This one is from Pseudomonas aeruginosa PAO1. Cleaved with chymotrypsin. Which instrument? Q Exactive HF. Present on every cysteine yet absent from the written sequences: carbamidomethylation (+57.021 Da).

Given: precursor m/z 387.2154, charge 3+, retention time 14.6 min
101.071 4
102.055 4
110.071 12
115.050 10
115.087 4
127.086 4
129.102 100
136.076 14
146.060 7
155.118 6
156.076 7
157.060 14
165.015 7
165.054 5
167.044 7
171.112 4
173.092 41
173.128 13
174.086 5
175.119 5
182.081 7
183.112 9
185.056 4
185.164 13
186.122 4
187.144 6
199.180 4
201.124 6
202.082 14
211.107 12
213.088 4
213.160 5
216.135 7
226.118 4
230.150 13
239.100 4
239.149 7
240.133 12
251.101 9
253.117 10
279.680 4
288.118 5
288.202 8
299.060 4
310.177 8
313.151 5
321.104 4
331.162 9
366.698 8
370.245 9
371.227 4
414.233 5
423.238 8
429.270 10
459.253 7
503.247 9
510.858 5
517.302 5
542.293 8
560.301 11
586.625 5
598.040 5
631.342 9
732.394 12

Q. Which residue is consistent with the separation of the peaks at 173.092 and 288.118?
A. The gap equals 115.026 and corresponds to aspartate (D), which has a residue mass of 115.027.

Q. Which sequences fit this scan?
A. {"NSLITKSKDPG": "99%"}

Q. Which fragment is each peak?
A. [(173.092, "y2 +PG"), (288.118, "y3 +D"), (503.247, "y5 +SK"), (631.342, "y6 +K"), (732.394, "y7 +T"), (366.698, "y7 2+"), (423.238, "y8 2+ +I"), (202.082, "b2 +NS"), (414.233, "y8-H2O 2+"), (185.056, "b2-NH3"), (174.086, "a2"), (313.151, "internal-SKD-H2O"), (331.162, "internal-SKD"), (459.253, "internal-KSKD")]

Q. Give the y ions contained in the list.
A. y2, y3, y5, y6, y7 and y8.

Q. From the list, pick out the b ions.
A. b2.

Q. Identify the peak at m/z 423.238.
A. The annotation at m/z 423.238 is y8 2+, which stands for the last 8 residues (ITKSKDPG), charge 2+.